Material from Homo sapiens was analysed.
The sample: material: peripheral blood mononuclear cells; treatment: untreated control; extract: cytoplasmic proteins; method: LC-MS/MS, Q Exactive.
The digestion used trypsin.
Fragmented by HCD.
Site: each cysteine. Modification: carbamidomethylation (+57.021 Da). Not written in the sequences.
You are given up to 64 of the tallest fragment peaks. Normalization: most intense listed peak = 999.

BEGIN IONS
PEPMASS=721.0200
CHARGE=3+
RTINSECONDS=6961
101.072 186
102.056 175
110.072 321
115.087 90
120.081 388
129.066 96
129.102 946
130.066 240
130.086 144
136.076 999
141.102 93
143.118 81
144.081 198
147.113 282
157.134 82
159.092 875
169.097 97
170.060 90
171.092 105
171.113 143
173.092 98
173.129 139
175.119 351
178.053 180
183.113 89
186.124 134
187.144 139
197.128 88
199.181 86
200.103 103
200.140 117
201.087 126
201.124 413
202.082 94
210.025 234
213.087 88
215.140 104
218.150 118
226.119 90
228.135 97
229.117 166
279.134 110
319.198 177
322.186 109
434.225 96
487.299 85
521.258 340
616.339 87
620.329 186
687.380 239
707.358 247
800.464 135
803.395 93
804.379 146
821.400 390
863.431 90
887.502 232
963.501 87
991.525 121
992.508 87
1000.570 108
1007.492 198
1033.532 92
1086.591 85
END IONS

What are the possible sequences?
{"IGSGKFSLSGGYWNSVSDTAK": 0.90}

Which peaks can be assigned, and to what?
136.08	Imm-Y
129.10	y1-18
159.09	Imm-W
201.12	y2-17
821.40	y8
120.08	Imm-F
521.26	y5
147.11	y1
707.36	y7
1007.49	y9
620.33	y6
319.20	y3
804.38	y8-17
130.09	y1-17
171.11	b2
186.12	int(GK)
991.53	b11
218.15	y2
200.14	y2-18
173.09	int(TA)
434.23	y4
202.08	int(NS)
803.40	y8-18
143.12	a2

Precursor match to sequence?
Expected m/z 721.0235; deviation -4.9 ppm.

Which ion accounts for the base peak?
The identity of the m/z 136.076 peak is Imm-Y: the immonium ion of tyrosine.

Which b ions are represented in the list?
b2 and b11.

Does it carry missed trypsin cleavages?
1, located after K5.